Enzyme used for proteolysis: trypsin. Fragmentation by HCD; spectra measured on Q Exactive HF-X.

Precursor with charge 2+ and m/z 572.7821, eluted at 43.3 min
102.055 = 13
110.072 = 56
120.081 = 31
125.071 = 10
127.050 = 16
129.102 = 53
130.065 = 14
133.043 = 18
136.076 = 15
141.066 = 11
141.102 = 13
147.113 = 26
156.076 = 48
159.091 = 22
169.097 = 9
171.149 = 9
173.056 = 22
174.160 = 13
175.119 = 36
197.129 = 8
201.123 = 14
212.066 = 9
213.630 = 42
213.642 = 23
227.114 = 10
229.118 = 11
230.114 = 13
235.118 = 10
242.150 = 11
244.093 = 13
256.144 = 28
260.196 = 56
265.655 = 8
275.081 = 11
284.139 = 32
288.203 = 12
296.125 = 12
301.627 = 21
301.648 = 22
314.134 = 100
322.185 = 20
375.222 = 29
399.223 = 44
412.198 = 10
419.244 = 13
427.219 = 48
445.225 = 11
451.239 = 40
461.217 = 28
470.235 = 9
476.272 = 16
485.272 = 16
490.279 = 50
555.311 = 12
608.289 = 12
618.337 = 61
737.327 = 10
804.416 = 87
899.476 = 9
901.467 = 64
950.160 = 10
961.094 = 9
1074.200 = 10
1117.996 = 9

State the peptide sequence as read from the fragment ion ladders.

Given a precursor m/z of 572.7821 and a charge of 2+, the neutral mass equals 1143.550 Da.

Take water plus a proton (19.018) as the start and read the y series from the C-terminus:
y1 175.119: +156.101 = R
y2 288.203: +113.084 = L/I
y3 419.244: +131.041 = M
y4 490.279: +71.035 = A
y5 618.337: +128.058 = Q
y6 804.416: +186.079 = W
y7 901.467: +97.051 = P
Gap between the last y ion and the whole peptide (MH+): 243.09 = perhaps D + Q, or E + N, or G + W (order unknown)

The b ions, taken from the N-terminus, build up from a proton (1.007):
b2 173.056: +172.049 = perhaps D + G (order unknown)
b3 244.093: +71.037 = A

These steps get as far as {172.049}APWQAMLR, leaving the gaps open. Read L as L or I.

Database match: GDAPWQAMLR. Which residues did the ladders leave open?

GD accounts for the 172.049 gap (calc. 172.048).
Total: 1143.550 Da calculated, 1143.550 Da from the precursor.

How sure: confident, 99%
Annotated peaks:
175.119: y1
288.203: y2
419.244: y3
490.279: y4
618.337: y5
804.416: y6
901.467: y7
451.239: y7 2+
173.056: b2
244.093: b3
412.198: int. PWQ
159.091: imm. W